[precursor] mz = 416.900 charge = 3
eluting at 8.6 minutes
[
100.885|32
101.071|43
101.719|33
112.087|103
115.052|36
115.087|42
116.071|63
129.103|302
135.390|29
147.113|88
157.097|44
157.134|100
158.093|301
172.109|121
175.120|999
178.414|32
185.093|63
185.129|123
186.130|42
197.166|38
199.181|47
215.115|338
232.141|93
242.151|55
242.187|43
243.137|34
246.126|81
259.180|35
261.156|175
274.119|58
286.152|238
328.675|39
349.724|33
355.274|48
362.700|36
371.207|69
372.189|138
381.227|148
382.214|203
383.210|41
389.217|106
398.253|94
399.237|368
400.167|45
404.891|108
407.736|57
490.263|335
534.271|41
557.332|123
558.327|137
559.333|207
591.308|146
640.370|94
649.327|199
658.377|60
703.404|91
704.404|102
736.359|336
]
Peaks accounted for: 147.113 y1, 261.156 y3, 389.217 y4, 490.263 y5, 591.308 y6, 242.187 b2, 355.274 b3, 557.332 b5, 658.377 b6, 129.103 y1-H2O, 372.189 y4-NH3, 640.370 b6-H2O, 371.207 b7-H2O++, 101.071 imm(Q)
Rank 1: KLISDTTTQGGK (firm)
PTMs: none | Formula: C52H93N15O20 | Calculated monoisotopic mass: 1247.6721 Da | Explained intensity: 24% | Bond coverage: 8 of 11 | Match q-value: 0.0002 | Protein match: Small ribosomal subunit protein uS4 (rps4, Q6LXN0) | Location: 57-68 | Measured neutral mass: 1247.678 Da | Residues the ladder does not order: K1-L2, S4-D5

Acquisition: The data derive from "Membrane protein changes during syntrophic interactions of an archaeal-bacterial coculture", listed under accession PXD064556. Organisms in this study: Nitratidesulfovibrio vulgaris str. Hildenborough and Methanococcus maripaludis S2. Proteins were digested with trypsin. Acquired on Orbitrap Exploris 480 with HCD.